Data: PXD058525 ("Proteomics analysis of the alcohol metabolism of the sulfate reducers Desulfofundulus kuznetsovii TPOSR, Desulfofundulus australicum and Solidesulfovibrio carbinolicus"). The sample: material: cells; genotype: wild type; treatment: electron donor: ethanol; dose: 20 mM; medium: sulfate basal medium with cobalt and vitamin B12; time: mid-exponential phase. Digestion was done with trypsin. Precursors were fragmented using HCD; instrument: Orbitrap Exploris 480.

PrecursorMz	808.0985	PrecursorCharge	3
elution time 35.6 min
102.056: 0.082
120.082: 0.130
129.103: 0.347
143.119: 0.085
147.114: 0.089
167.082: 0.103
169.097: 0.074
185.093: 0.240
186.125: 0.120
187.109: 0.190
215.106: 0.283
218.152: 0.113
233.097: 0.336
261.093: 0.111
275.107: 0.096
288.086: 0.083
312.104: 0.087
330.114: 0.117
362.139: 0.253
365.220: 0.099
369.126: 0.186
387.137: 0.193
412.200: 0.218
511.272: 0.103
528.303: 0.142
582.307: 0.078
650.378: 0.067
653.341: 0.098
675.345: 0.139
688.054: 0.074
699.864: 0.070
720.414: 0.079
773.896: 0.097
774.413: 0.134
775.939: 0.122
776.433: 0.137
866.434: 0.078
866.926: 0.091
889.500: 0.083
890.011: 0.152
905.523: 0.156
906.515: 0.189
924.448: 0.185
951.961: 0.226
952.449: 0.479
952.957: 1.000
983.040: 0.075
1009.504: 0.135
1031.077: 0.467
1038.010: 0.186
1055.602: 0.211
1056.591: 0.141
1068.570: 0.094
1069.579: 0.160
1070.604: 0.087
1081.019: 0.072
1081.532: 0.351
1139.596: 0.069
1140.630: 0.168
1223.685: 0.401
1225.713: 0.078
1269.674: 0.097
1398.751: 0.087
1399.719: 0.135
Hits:
1. DVM[+15.9949]PWQVAAGKPAPALVGGDLWK (prob. 90%)
PTMs: oxidation on M3
Chemical formula: C112H172N28O30S
Monoisotopic mass: 2421.2515 Da
Precursor error: +9.2 ppm
Backbone bonds with an ion: 9 of 22
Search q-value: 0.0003
Observed mass: 2421.274 Da
Residues the ladder does not order: D1-V2, P4-W5, Q6-V7, A8-K11, P12-A13, P14-L16, G18-W22
Matched peaks: y20 2+ (1031.077) | y12 (1223.685) | y1-H2O (129.103) | b2 (215.106) | b3 (362.139) | internal PWQ (412.200) | y10 (1055.602) | a2 (187.109) | y10 2+ (528.303) | y6 (675.345) | y7 (774.413) | y16 2+ (775.939) | internal PWQV (511.272) | internal PWQVAA (653.341) | y1 (147.114) | y18 2+ (889.500) | internal PWQVA (582.307)